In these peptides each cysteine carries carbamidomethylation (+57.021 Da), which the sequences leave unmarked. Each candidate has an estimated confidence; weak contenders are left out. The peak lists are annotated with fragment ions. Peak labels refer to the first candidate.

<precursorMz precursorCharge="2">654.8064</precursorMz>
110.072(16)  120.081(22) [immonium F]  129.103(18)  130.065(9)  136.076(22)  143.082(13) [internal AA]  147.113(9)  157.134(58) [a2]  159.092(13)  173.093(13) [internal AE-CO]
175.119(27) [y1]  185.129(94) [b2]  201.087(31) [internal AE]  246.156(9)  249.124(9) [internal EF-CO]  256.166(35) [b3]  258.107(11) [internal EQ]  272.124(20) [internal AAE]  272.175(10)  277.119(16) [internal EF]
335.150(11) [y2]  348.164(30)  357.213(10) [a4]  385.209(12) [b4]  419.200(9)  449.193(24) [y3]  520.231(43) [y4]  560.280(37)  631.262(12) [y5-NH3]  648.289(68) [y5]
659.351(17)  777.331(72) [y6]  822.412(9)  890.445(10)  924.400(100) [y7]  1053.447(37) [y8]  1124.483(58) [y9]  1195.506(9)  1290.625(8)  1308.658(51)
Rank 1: LAAEFEQANCR, 0.99
PTMs: only the fixed ones
Formula: C54H85N17O19S
Share of listed intensity explained: 73%
Protein match: Replication protein A subunit (SMACR_03113, A0A8S9A2D6)
Order taken from the database: L1-A2

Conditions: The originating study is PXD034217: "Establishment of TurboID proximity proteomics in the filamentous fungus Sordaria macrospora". Derived from Sordaria macrospora. Sample details: material: mycelium; medium: Sordaria Westergaard's medium with 50 nM biotin and 40 mg/L arginine; time: 4 days growth; treatment: biotin boost 10 µM, 30 min; extract: biotin affinity purification (Strep-Tactin). The proteins underwent trypsin digestion. The measurements were made on Q Exactive HF. These are deconvoluted peaks, so an ion of higher charge, the precursor included, can appear at its 1+ m/z.